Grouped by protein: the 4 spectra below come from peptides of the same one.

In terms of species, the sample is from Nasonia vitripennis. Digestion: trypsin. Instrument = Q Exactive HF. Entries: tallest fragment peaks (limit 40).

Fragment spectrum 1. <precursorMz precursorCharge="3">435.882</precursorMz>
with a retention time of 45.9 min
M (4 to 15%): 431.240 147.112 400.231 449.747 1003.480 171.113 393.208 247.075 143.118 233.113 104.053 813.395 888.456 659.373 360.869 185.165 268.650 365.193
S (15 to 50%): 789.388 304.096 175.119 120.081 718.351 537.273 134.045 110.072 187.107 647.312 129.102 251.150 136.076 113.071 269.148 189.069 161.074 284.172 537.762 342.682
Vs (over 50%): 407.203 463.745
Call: RGSVHFELM[Oxidation]VD (confidence 0.95)
Assigned peaks:
* 104.053 = immonium M
* 110.072 = immonium H
* 120.081 = immonium F
* 134.045 = y(1)
* 187.107 = internal SV
* 233.113 = y(2)
* 269.148 = b(5)++
* 342.682 = b(6)++
* 400.231 = b(4)
* 407.203 = b(7)++
* 463.745 = b(8)++
* 813.395 = b(7)
Probable second peptide in the scan: IGMDVAASEFHK (3+), giving y(1) 147.112, b(2) 171.113, y(2) 284.172, y(3) 431.240, y(5) 647.312, y(6) 718.351, y(7) 789.388, y(8) 888.456, y(9) 1003.480

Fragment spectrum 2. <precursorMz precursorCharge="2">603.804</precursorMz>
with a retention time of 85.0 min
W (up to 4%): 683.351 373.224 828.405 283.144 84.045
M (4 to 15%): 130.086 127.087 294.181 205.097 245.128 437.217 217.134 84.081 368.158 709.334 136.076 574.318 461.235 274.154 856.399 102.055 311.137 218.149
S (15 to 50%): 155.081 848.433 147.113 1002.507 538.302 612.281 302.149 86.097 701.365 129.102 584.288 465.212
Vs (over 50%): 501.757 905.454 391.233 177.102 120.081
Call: GFPGFYFPFK (confidence 0.99)
Assigned peaks:
* 84.081 = immonium K-NH3
* 120.081 = immonium F
* 127.087 = internal PG-CO
* 129.102 = y(1)-H2O
* 130.086 = y(1)-NH3
* 136.076 = immonium Y
* 147.113 = y(1)
* 155.081 = internal PG
* 177.102 = a(2)
* 205.097 = b(2)
* 217.134 = internal FP-CO
* 245.128 = internal FP
* 274.154 = a(3)
* 283.144 = internal FY-CO
* 294.181 = y(2)
* 302.149 = b(3)
* 311.137 = internal FY
* 368.158 = internal GFY
* 373.224 = y(3)-H2O
* 391.233 = y(3)
* 465.212 = internal PGFY
* 501.757 = y(8)++
* 538.302 = y(4)
* 612.281 = internal PGFYF
* 701.365 = y(5)
* 709.334 = internal PGFYFP
* 848.433 = y(6)
* 905.454 = y(7)
* 1002.507 = y(8)

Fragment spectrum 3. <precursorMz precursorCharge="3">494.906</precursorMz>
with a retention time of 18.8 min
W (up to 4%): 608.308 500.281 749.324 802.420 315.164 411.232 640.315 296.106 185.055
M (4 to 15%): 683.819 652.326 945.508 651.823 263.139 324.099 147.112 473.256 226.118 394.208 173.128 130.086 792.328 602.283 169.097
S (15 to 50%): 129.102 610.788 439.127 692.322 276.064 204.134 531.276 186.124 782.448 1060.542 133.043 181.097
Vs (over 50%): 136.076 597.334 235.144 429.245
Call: VYC[Carbamidomethyl]DYGKPAPQGK (confidence 0.99)
Assigned peaks:
* 129.102 = y(1)-H2O
* 130.086 = y(1)-NH3
* 133.043 = immonium C(cam)
* 136.076 = immonium Y
* 147.112 = y(1)
* 169.097 = internal PA
* 186.124 = y(2)-H2O
* 204.134 = y(2)
* 226.118 = internal PQ
* 235.144 = a(2)
* 263.139 = b(2)
* 276.064 = internal C[Carbamidomethyl]D
* 296.106 = internal YC[Carbamidomethyl]-CO
* 315.164 = y(3)-NH3
* 324.099 = internal YC[Carbamidomethyl]
* 394.208 = internal PAPQ
* 411.232 = y(4)-H2O
* 429.245 = y(4)
* 439.127 = internal YC[Carbamidomethyl]D
* 473.256 = y(9)++
* 500.281 = y(5)
* 597.334 = y(6)
* 602.283 = y(11)-NH3++
* 610.788 = y(11)++
* 692.322 = y(12)++
* 782.448 = y(8)
* 945.508 = y(9)
* 1060.542 = y(10)

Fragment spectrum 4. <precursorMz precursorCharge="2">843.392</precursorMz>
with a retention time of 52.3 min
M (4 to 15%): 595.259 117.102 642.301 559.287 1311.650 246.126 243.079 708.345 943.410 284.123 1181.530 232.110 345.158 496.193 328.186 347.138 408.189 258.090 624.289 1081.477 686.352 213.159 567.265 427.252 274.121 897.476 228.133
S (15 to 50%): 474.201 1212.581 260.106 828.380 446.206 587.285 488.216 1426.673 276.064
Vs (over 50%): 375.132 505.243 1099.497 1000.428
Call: VC[Carbamidomethyl]DVIVGDWHPC[Carbamidomethyl]TK (confidence 0.99)
Assigned peaks:
* 213.159 = internal VI
* 232.110 = a(2)
* 258.090 = internal PC[Carbamidomethyl]
* 260.106 = b(2)
* 276.064 = internal C[Carbamidomethyl]D
* 328.186 = internal DVI
* 347.138 = a(3)
* 375.132 = b(3)
* 408.189 = y(3)
* 427.252 = internal DVIV
* 446.206 = a(4)
* 474.201 = b(4)
* 488.216 = y(4)-NH3
* 496.193 = internal GDWH
* 505.243 = y(4)
* 559.287 = a(5)
* 587.285 = b(5)
* 624.289 = y(5)-H2O
* 642.301 = y(5)
* 686.352 = b(6)
* 828.380 = y(6)
* 943.410 = y(7)
* 1000.428 = y(8)
* 1081.477 = y(9)-H2O
* 1099.497 = y(9)
* 1181.530 = b(10)
* 1212.581 = y(10)
* 1311.650 = y(11)
* 1426.673 = y(12)

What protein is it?
Sodium/potassium-transporting ATPase subunit beta-2 (100120521, A0A7M7G561).

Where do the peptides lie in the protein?
VYCDYGKPAPQGK (144-156), VCDVIVGDWHPCTK (157-170), GFPGFYFPFK (252-261), RGSVHFELMVD (303-313).

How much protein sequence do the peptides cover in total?
Covered: 48 of 313 residues = 15%.